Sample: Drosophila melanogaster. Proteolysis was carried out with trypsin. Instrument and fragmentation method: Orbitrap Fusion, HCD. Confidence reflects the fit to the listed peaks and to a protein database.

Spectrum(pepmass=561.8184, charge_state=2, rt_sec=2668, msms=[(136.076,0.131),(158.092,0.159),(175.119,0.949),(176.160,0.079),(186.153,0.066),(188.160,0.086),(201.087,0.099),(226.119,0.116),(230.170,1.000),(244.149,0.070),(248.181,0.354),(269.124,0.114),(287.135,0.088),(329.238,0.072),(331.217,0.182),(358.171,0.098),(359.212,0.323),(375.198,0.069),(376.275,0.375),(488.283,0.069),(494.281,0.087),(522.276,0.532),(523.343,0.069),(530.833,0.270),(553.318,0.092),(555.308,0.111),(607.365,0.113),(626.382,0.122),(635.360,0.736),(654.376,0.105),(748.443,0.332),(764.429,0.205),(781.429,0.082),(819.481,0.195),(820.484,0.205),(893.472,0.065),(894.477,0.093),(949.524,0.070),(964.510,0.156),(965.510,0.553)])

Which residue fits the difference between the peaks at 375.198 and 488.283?
The spacing of 113.085 matches leucine or isoleucine (L/I), whose residue mass is 113.084.

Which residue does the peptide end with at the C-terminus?
Arginine, i.e. R.

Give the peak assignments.
tag ion	230.170
y1	175.119
b3	635.360
b2	522.276
b4	748.443
b1	359.212
b5 13C	820.484
y6	764.429
b5	819.481
a1	331.217
y1-NH3	158.092
imm Y	136.076
a3	607.365
internal AE	201.087
y3-NH3	358.171
y2-NH3	287.135
a2	494.281
y4	488.283
y3	375.198

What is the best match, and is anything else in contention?
1) (tmt)-EYLIAER, very likely